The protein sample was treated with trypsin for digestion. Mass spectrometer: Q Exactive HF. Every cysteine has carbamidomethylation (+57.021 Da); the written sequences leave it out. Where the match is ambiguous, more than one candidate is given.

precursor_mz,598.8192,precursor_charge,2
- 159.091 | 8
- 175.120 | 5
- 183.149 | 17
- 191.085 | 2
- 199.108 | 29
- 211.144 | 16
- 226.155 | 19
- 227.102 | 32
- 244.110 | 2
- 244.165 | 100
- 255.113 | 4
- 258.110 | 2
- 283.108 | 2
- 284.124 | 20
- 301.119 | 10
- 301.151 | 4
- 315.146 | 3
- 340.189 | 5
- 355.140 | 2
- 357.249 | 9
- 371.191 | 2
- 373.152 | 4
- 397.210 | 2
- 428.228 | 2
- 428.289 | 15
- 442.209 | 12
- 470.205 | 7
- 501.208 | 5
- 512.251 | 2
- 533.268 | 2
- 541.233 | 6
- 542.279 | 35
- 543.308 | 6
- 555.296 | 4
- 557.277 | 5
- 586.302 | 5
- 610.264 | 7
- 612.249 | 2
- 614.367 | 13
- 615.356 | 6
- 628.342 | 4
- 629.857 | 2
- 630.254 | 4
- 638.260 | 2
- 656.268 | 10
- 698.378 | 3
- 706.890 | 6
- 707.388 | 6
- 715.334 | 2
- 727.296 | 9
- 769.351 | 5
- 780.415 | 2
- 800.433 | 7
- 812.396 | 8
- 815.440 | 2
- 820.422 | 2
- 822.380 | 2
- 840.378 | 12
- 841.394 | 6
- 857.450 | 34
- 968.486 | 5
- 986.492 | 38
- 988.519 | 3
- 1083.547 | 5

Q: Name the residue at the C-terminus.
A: Residue: lysine (K).

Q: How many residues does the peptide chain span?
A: Peptide length = 11 residues.

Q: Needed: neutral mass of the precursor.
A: 1195.624 Da = 2 × (m/z − 1.00728).

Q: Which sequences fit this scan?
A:
1. LPEGWADALPK (0.99)

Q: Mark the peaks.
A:
y2+: 244.165
y9+: 986.492
y10++: 542.279
y8+: 857.450
PE internal: 227.102
PE-CO internal: 199.108
PEG internal: 284.124
y2-H2O+: 226.155
a2+: 183.149
b2+: 211.144
y4+: 428.289
b8+: 840.378
PEGWAD internal: 656.268
y3+: 357.249
a8+: 812.396
immonium W: 159.091
y7+: 800.433
PEGW internal: 470.205
y5+: 543.308
b7+: 769.351
b3+: 340.189
y9-H2O+: 968.486
y10+: 1083.547
EGW internal: 373.152
GWA internal: 315.146
b8-H2O+: 822.380
b4+: 397.210
ADAL internal: 371.191
ADA internal: 258.110
y10-H2O++: 533.268
GW internal: 244.110
EGW-H2O internal: 355.140